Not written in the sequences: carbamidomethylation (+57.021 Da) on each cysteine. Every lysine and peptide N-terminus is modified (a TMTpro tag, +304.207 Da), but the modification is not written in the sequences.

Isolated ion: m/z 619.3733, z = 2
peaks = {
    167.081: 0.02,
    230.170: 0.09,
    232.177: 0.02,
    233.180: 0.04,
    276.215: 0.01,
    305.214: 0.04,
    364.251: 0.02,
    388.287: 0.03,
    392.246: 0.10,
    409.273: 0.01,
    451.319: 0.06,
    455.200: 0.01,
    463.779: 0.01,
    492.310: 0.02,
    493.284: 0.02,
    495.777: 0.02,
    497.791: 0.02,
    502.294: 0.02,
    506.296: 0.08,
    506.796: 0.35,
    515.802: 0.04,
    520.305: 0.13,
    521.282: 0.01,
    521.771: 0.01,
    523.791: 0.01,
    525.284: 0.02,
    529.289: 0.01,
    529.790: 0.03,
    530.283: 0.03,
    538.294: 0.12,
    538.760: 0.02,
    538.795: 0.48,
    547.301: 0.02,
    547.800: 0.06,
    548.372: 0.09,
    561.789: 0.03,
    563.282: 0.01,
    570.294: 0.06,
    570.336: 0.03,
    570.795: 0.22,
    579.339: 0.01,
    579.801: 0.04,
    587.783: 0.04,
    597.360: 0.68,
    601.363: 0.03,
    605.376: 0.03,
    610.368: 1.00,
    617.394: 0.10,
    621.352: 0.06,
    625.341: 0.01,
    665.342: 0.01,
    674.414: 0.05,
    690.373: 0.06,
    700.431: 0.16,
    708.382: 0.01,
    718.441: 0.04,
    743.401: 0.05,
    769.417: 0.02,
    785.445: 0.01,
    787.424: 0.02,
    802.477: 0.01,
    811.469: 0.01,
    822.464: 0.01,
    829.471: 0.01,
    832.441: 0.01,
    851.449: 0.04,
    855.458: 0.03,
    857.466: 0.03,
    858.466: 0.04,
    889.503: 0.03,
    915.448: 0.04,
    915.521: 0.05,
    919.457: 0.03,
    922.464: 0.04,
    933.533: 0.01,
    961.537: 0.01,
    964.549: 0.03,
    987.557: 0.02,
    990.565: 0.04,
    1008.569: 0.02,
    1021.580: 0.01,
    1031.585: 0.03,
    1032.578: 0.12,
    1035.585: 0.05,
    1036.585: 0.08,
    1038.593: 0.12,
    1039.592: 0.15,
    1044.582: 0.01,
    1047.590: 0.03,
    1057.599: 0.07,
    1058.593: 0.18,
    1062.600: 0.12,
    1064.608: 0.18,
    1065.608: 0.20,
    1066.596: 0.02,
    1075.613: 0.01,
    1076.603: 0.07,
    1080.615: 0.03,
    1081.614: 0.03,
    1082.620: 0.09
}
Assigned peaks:
* 451.319 = y1 +K
* 548.372 = y2 +P
* 392.246 = b1 +S
* 690.373 = b5
* 787.424 = b6 +P
* 617.394 = y3-H2O
* 829.471 = y6-NH3
* 769.417 = b6-H2O
* 364.251 = a1
* 610.368 = parent-H2O^2
* 305.214 = tag ion
Putative IDs: {"SGGPSPK": "strong, 85%"}
Molecular formula: C42[13C]14H94N10[15N]4O16; Share of listed intensity explained: 22%; Protein's organism: Homo sapiens; Observed mass: 1236.732 Da

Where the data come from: Sample origin: Homo sapiens. Experimental condition: run type: fraction series; extract: Fe-NTA phosphopeptide enrichment; fraction: 10. Cleaved with trypsin. Acquired on Orbitrap Ascend with HCD.